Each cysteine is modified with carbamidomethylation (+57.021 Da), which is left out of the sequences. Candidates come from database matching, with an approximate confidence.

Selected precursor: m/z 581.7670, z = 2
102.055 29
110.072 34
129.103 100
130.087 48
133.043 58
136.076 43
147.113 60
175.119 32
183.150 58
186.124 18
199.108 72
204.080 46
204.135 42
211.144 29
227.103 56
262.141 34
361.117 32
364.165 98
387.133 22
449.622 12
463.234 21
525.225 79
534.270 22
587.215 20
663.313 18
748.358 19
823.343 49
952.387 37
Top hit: LPECEAVCGK
Conf.: very strong
PTMs: only the fixed ones | Chemical formula: C47H79N13O17S2 | Precursor error: +3.1 ppm | Share of listed intensity explained: 82% | Organism: Equus caballus
Assigned peaks: 129.103 = y(1)-H2O, 364.165 = y(3), 525.225 = y(9)²⁺, 199.108 = int(PE-CO), 147.113 = y(1), 133.043 = imm. C(cam), 183.150 = a(2), 227.103 = int(PE), 823.343 = y(7), 130.087 = y(1)-NH3, 204.135 = y(2), 952.387 = y(8), 361.117 = int(CEA), 211.144 = b(2), 102.055 = imm. E, 534.270 = y(5), 387.133 = int(PEC), 463.234 = y(4), 587.215 = int(PECEA), 186.124 = y(2)-H2O, 663.313 = y(6)

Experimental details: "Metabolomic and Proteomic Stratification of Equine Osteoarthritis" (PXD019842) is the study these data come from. Sample organism: Equus caballus. Recorded for this sample: material: synovial fluid; extract: ProteoMiner depleted. Cleaved with trypsin. Mass spectrometer: Q Exactive.